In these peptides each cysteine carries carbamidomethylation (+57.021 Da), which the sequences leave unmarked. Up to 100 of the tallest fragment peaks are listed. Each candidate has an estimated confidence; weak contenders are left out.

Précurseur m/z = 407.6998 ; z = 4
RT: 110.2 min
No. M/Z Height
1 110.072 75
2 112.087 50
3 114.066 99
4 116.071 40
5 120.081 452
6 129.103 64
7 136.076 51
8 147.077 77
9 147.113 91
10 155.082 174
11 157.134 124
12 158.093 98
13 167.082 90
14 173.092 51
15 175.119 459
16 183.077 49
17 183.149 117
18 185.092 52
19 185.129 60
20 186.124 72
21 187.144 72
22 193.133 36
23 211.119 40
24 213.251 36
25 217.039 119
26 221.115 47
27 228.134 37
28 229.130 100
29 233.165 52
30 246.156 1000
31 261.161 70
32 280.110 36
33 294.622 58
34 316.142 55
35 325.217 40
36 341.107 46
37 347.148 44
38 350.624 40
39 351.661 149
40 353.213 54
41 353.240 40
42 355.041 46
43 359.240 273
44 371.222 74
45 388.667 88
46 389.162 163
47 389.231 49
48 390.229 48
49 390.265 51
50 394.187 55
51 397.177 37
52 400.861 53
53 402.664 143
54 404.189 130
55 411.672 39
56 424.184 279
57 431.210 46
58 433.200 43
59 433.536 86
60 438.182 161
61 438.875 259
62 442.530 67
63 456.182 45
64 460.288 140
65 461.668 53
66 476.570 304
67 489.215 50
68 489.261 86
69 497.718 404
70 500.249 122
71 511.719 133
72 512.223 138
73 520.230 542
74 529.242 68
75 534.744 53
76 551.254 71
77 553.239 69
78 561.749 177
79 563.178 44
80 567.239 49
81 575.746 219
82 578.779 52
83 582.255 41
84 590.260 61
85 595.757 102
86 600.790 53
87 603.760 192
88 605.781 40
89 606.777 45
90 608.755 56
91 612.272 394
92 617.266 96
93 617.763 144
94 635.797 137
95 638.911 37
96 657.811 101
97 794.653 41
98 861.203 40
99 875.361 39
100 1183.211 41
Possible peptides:
* EAINVEQAFQTIAR plus a calcium ion in place of two protons (+37.947 Da), site not determined: probable, 90%
Protein match: Ras-related protein Rab-7a (RAB7A, A0ABI0P1G2)
Position in protein: 198-211
Taxon: Bos taurus
Neutral mass: 1626.770 Da
Peak labels: {"112.09": "immonium R-NH3", "120.08": "immonium F", "158.09": "y1-NH3", "173.09": "a2", "175.12": "y1", "183.08": "b2-H2O", "229.13": "y2-NH3", "246.16": "y2", "359.24": "y3", "460.29": "y4", "551.25": "y9++", "600.79": "y10++", "657.81": "y11++", "875.36": "b8-H2O"}

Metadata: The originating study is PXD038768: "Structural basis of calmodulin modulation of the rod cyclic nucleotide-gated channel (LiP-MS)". Derived from Bos taurus. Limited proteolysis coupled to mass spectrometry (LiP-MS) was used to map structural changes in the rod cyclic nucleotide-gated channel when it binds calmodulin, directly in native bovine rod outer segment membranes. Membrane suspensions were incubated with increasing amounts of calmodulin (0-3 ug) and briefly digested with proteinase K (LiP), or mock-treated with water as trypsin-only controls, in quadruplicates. Experimental condition: material: rod outer segment membranes. Protease for the digest: trypsin. MS/MS on Orbitrap Exploris 480, fragmentation by HCD.